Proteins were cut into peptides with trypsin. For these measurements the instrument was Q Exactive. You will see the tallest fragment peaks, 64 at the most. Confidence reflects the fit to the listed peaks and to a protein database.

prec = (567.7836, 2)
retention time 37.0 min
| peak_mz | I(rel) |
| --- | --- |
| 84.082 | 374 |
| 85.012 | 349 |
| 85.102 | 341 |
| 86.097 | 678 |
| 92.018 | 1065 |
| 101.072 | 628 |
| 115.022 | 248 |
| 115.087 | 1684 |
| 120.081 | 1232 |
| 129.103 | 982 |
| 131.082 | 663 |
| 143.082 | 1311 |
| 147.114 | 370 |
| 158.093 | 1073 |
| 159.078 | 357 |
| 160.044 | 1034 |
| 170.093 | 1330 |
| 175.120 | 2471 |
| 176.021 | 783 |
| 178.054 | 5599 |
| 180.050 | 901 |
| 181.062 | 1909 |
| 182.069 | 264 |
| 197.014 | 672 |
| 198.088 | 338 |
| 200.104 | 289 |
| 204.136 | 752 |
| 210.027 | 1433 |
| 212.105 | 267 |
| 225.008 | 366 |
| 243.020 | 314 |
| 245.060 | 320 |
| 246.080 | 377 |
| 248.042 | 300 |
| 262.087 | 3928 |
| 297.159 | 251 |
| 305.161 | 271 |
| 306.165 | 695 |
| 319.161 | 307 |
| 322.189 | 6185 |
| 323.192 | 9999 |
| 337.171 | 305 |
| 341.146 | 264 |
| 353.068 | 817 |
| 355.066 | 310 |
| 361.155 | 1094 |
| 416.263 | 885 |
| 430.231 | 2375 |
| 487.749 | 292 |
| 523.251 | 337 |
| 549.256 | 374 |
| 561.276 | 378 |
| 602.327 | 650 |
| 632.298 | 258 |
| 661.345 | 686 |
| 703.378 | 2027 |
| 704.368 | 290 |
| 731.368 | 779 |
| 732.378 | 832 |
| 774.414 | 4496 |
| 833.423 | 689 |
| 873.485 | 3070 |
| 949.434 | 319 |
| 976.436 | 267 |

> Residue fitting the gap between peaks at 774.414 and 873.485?
Gap 99.071: valine (V), residue mass 99.068.

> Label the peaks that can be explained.
175.120 (y1 +R) | 416.263 (y3 +IQ) | 602.327 (y5 +AD) | 703.378 (y6 +T) | 774.414 (y7 +A) | 873.485 (y8 +V) | 262.087 (b2 +NM(ox)) | 361.155 (b3 +V) | 158.093 (y1-NH3) | 198.088 (b2-CH4SO) | 245.060 (b2-NH3) | 297.159 (b3-CH4SO) | 86.097 (immonium L/I) | 101.072 (immonium Q)

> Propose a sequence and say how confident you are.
{"NM(ox)VATADIQR": "firm"}

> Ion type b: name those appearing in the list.
b2 and b3.

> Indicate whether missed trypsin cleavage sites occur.
No missed sites.

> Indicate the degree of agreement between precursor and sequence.
The calculated m/z equals 567.7822; accordingly, the error equals +2.4 ppm.